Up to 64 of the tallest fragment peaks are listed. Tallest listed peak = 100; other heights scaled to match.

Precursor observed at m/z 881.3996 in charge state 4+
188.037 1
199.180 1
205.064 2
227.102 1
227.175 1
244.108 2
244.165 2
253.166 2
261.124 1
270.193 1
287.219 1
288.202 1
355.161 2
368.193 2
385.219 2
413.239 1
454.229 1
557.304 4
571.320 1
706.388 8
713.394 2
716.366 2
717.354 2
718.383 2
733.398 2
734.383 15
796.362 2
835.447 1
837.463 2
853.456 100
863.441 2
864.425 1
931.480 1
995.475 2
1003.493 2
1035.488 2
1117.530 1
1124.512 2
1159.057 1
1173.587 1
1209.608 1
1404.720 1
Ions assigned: b2 = 205.064, b4-CH4SO = 368.193, y18-CH4SO++ = 1003.493, y18++ = 1035.488
Likeliest peptide: GM[Oxidation]LNPEQVEEFYPELRDPDMESAIAM[Oxidation]VHSR
Chance of being right: 30%
Other candidates: GM[Oxidation]LNPEQVEEFYPELRDPDM[Oxidation]ESAIAMVHSR (30%); something else (40%)

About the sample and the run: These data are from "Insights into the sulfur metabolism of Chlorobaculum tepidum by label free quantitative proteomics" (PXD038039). Taxonomy: Chlorobaculum tepidum TLS. Sample conditions: material: whole cell lysate; time: 20 hours post incubation. The sample was digested using trypsin. The fragments were produced by HCD.